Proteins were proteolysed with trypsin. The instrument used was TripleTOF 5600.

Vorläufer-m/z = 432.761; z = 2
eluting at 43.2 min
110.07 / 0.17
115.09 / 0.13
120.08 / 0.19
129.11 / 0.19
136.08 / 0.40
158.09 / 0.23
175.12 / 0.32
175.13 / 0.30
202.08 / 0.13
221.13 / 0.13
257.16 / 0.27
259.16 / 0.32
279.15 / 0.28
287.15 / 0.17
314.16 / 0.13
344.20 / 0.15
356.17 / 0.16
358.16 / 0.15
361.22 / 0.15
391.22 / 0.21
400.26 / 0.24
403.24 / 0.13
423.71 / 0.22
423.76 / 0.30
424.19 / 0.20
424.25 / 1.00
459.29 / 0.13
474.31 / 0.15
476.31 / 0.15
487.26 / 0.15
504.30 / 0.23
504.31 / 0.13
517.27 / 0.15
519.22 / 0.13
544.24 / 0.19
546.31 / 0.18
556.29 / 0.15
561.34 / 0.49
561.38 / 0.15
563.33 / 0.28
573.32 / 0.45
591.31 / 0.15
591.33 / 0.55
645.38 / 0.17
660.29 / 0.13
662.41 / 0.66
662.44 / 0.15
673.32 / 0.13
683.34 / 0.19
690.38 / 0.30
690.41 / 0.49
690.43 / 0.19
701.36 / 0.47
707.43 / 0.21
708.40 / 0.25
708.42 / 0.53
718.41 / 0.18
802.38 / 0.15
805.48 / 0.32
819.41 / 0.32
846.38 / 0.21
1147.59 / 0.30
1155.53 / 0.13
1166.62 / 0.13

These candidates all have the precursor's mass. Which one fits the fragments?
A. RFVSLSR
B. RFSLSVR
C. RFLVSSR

RFSLSVR, candidate B.

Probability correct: 98%
Assignments: 424.25 is parent-NH3^2 | 662.41 is a6 | 591.33 is b5 | 561.34 is y5 | 573.32 is b5-H2O | 175.12 is y1 | 690.38 is b6 | 423.76 is parent-H2O^2 | 563.33 is a5 | 257.16 is y2-NH3 | 708.40 is y6 | 158.09 is y1-NH3 | 504.30 is b4 | 391.22 is b3 | 120.08 is F immonium | 287.15 is b2-NH3 | 344.20 is y3-NH3 | 361.22 is y3 | 474.31 is y4 | 487.26 is b4-NH3